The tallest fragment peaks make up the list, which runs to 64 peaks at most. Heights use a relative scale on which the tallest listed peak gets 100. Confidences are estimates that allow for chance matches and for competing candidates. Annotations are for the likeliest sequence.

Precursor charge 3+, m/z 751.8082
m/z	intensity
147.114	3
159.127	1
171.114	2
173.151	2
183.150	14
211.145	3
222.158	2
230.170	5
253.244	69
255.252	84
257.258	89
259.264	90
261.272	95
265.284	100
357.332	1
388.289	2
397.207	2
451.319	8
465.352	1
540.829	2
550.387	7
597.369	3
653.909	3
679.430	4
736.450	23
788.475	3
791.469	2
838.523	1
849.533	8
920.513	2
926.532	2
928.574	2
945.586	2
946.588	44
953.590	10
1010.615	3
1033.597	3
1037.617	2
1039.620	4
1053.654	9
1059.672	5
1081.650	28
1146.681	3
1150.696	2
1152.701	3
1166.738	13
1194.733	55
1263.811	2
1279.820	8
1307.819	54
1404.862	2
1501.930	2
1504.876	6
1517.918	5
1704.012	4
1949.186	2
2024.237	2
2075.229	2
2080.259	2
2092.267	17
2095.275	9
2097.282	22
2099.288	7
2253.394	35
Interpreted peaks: 397.21 is internal-PIGE, 451.32 is y1, 550.39 is y2, 679.43 is y3, 736.45 is y4, 849.53 is y5, 928.57 is y6-18, 946.59 is y6, 953.59 is b3, 1010.62 is b4, 1053.65 is a5, 1059.67 is y7, 1081.65 is b5, 1166.74 is a6, 1194.73 is b6, 1279.82 is a7, 1307.82 is b7, 1404.86 is b8, 1704.01 is b11, 2253.39 is p
Interpretation: [TMTpro]-K[TMTpro]TDGALLPIGEVK[TMTpro]
Confidence: 99%
Mods: a TMTpro tag on the N-terminus, a TMTpro tag on K1 and a TMTpro tag on K13
Formula: C84[13C]21H180N18[15N]6O28
Error: +4.5 ppm
Bonds covered: 10 of 12
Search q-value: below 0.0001
Source protein: Intercellular adhesion molecule 1 (ICAM1, Q9ERF7)
Species: Cricetulus griseus

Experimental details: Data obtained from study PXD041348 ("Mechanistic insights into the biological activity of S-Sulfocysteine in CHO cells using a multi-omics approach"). Source species: Cricetulus griseus. Cleavage enzyme: trypsin. Tandem mass spectra were obtained on timsTOF Pro.